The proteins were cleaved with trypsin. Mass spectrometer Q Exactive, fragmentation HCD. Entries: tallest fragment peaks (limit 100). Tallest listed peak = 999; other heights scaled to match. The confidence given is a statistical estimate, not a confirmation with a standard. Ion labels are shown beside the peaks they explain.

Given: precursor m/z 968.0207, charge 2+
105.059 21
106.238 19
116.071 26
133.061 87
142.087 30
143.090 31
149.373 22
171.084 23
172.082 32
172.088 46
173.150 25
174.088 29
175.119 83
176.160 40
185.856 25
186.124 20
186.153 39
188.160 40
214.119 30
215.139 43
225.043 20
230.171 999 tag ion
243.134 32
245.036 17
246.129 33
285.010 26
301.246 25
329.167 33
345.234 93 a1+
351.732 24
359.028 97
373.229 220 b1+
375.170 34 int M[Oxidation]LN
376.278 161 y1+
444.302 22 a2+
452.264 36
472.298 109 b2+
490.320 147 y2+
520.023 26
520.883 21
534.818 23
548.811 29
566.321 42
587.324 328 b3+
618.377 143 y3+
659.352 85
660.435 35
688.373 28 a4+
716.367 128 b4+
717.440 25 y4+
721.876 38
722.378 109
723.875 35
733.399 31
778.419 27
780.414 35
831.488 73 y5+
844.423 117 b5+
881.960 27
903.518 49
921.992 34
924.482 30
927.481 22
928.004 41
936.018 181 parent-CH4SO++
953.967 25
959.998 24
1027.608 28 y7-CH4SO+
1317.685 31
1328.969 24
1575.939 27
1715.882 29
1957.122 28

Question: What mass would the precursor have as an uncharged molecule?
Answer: That works out to 1934.027 Da: (m/z − 1.00728) × 2.

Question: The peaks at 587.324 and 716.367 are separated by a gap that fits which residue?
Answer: The step is 129.043; glutamate (E) has residue mass 129.043 and matches it.

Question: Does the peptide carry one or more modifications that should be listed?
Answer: Yes, it has a TMT 6/10/11-plex tag on the N-terminus, methylation on E1, oxidation on M6 and a TMT 6/10/11-plex tag on K12.

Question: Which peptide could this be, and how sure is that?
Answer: [TMT6plex]-E[Methyl]VDEQM[Oxidation]LNVQNK[TMT6plex], probability 90%

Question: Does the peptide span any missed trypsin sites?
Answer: No missed sites.